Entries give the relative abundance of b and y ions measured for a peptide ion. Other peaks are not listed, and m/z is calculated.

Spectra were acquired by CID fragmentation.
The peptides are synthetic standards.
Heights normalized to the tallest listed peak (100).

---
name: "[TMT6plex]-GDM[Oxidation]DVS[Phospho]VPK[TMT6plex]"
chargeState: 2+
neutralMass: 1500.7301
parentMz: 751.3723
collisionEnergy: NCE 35
mz: [370.201, 376.276, 402.219, 473.328, 477.249, 549.254, 572.397, 608.280, 664.281, 739.395, 763.349, 838.464, 930.348, 953.491, 1029.416, 1100.526, 1126.469]
intensity: [1, 13, 19, 100, 1, 5, 27, 4, 41, 6, 11, 10, 4, 3, 5, 8, 2]
ion: ["y4++", "y1+", "b2+", "y2+", "y6++", "b3+", "y3+", "y8++", "b4+", "y4+", "b5+", "y5+", "b6+", "y6+", "b7+", "y7+", "b8+"]

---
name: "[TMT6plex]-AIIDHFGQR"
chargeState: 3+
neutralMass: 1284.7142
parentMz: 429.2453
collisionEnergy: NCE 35
mz: [175.119, 254.137, 301.207, 303.178, 322.667, 360.199, 380.180, 390.234, 414.291, 463.768, 492.279, 493.264, 507.267, 527.375, 556.309, 642.402, 644.326, 759.353, 779.461]
intensity: [3, 2, 1, 2, 67, 61, 8, 100, 14, 17, 5, 2, 83, 9, 8, 71, 9, 2, 5]
ion: ["y1+", "y4++", "b1+", "y2+", "y5++", "y3+", "y6++", "b5++", "b2+", "b6++", "b7++", "y8++", "y4+", "b3+", "b8++", "b4+", "y5+", "y6+", "b5+"]

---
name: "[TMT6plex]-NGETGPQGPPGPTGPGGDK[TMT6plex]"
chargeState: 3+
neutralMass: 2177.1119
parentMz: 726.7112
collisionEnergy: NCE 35
mz: [344.213, 351.703, 376.276, 380.214, 430.737, 479.264, 491.303, 507.775, 530.277, 548.324, 556.301, 605.346, 631.325, 633.338, 688.346, 697.367, 702.398, 759.420, 774.404, 785.399, 824.928, 860.468, 889.450, 913.458, 917.960, 957.520, 970.479, 1014.542, 1067.532, 1111.594, 1208.647, 1221.606, 1265.669, 1419.707, 1476.728]
intensity: [15, 10, 17, 83, 10, 32, 7, 6, 12, 10, 7, 100, 11, 94, 18, 10, 56, 21, 21, 4, 19, 49, 7, 49, 7, 25, 69, 4, 4, 14, 6, 10, 3, 26, 3]
ion: ["b1+", "y5++", "y1+", "y6++", "y7++", "y8++", "y2+", "y9++", "b3+", "y3+", "y10++", "y4+", "b4+", "y12++", "b5+", "y13++", "y5+", "y6+", "y15++", "b6+", "y16++", "y7+", "y17++", "b7+", "y18++", "y8+", "b8+", "y9+", "b9+", "y10+", "y11+", "b11+", "y12+", "b13+", "b14+"]

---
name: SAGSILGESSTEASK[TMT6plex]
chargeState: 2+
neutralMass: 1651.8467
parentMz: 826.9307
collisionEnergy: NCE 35
mz: [376.276, 416.214, 463.308, 469.753, 529.298, 534.345, 562.785, 586.320, 619.327, 663.387, 675.869, 715.362, 719.385, 747.896, 764.435, 783.415, 802.394, 851.467, 889.426, 938.499, 990.474, 1067.542, 1119.516, 1124.563, 1190.554, 1237.647, 1277.586, 1350.731, 1494.785]
intensity: [59, 6, 52, 2, 14, 60, 2, 25, 18, 34, 6, 19, 6, 18, 42, 4, 21, 44, 5, 83, 10, 27, 15, 100, 23, 39, 19, 2, 24]
ion: ["y1+", "b5+", "y2+", "y7++", "b6+", "y3+", "y9++", "b7+", "y10++", "y4+", "y11++", "b8+", "y12++", "y13++", "y5+", "y14++", "b9+", "y6+", "b10+", "y7+", "b11+", "y8+", "b12+", "y9+", "b13+", "y10+", "b14+", "y11+", "y13+"]

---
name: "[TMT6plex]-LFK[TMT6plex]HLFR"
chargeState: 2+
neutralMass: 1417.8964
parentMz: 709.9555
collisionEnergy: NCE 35
mz: [322.187, 343.254, 435.271, 465.298, 490.323, 492.823, 538.832, 549.365, 572.330, 622.900, 847.581, 929.588, 984.639, 1076.657, 1097.724, 1244.792]
intensity: [13, 35, 14, 9, 18, 77, 17, 86, 36, 100, 30, 27, 24, 68, 29, 77]
ion: ["y2+", "b1+", "y3+", "y5++", "b2+", "b4++", "y6++", "b5++", "y4+", "b6++", "b3+", "y5+", "b4+", "y6+", "b5+", "b6+"]

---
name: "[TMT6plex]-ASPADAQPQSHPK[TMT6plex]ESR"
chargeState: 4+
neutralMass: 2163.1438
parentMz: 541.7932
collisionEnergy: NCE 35
mz: [262.151, 388.239, 423.256, 432.240, 491.785, 498.606, 535.301, 556.329, 599.331, 635.007, 647.857, 660.331, 671.356, 711.886, 742.393, 747.405, 804.918, 870.452]
intensity: [2, 5, 3, 31, 1, 6, 2, 7, 3, 4, 100, 1, 19, 3, 4, 1, 1, 6]
ion: ["y2+", "b2+", "y5++", "y9+++", "y6++", "y11+++", "y7++", "b4+", "y8++", "b14+++", "y9++", "b11++", "b5+", "y10++", "b6+", "y11++", "y12++", "b7+"]

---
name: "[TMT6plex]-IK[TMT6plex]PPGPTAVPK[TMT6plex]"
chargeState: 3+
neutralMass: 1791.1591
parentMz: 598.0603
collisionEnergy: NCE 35
mz: [237.168, 343.254, 350.760, 376.276, 399.286, 473.328, 476.323, 498.308, 524.850, 546.834, 572.397, 575.373, 610.892, 643.434, 660.426, 700.512, 725.463, 744.482, 797.565, 841.534, 898.556, 951.639, 995.609, 1092.661, 1220.777, 1319.845]
intensity: [2, 8, 16, 8, 6, 100, 34, 2, 2, 26, 9, 28, 53, 6, 52, 19, 22, 3, 1, 9, 3, 3, 4, 11, 1, 5]
ion: ["y2++", "b1+", "b2++", "y1+", "b3++", "y2+", "b5++", "y8++", "b6++", "y9++", "y3+", "b7++", "b8++", "y4+", "b9++", "b2+", "y10++", "y5+", "b3+", "y6+", "y7+", "b5+", "y8+", "y9+", "b8+", "b9+"]

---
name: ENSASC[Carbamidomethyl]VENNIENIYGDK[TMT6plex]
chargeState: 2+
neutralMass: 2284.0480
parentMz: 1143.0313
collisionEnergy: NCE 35
mz: [376.276, 489.194, 491.303, 548.324, 647.846, 649.225, 711.387, 748.293, 769.388, 818.923, 824.472, 877.336, 898.938, 938.514, 942.454, 977.973, 991.379, 1021.489, 1067.557, 1078.510, 1105.422, 1180.641, 1218.505, 1294.684, 1347.548, 1408.727, 1461.591, 1537.770, 1574.675, 1636.838, 1737.738, 1794.760, 1796.869, 1883.901, 1909.787]
intensity: [22, 3, 7, 38, 2, 2, 100, 4, 3, 3, 26, 6, 6, 70, 9, 8, 7, 6, 94, 94, 10, 37, 11, 38, 7, 52, 5, 50, 16, 14, 8, 3, 8, 5, 9]
ion: ["y1+", "b5+", "y2+", "y3+", "y9++", "b6+", "y4+", "b7+", "y11++", "y12++", "y5+", "b8+", "y13++", "y6+", "y14++", "y15++", "b9+", "y16++", "y7+", "y17++", "b10+", "y8+", "b11+", "y9+", "b12+", "y10+", "b13+", "y11+", "b14+", "y12+", "b15+", "b16+", "y13+", "y14+", "b17+"]